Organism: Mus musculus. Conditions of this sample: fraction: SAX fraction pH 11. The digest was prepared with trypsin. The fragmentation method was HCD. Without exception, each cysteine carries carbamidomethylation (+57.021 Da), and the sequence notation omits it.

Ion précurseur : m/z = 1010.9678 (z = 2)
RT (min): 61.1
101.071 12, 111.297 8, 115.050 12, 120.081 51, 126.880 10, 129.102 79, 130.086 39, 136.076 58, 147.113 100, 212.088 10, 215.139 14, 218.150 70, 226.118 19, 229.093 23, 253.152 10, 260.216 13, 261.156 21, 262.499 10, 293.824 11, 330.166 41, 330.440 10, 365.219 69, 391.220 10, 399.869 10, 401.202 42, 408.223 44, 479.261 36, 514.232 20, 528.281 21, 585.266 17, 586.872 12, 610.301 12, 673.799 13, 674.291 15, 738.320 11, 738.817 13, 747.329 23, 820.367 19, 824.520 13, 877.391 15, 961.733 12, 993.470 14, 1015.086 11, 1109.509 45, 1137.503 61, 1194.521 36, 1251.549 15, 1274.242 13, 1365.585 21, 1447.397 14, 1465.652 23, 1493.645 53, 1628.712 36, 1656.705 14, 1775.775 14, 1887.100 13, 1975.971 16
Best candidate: GGNFGGRSSGPYGGGGQYFAK
Certainty: firm, 99%
Modified residues: none; Chemical formula: C89H125N27O28; Calculated monoisotopic mass: 2019.9187 Da; Mass error: +1.1 ppm; Bonds covered: 12 of 20; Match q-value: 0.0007; Protein: Heterogeneous nuclear ribonucleoprotein A1 (Hnrnpa1, P49312); Protein's organism: Mus musculus; Measured neutral mass: 2019.921 Da; Residues whose order the peaks leave open: F4-S9, P11-Y12
Fragment ions:
mz,ion
101.071,Imm-Q
115.050,b2
120.081,Imm-F
129.102,y1-H2O
130.086,y1-NH3
136.076,Imm-Y
147.113,y1
218.150,y2
229.093,b3
365.219,y3
528.281,y4
674.291,b16-H2O^2
738.320,b17-H2O^2
738.817,b17-NH3^2
747.329,b17^2
820.367,b9
877.391,b10
1109.509,a12
1137.503,b12
1194.521,b13
1251.549,b14
1365.585,b16
1465.652,a17
1493.645,b17
1628.712,a18
1656.705,b18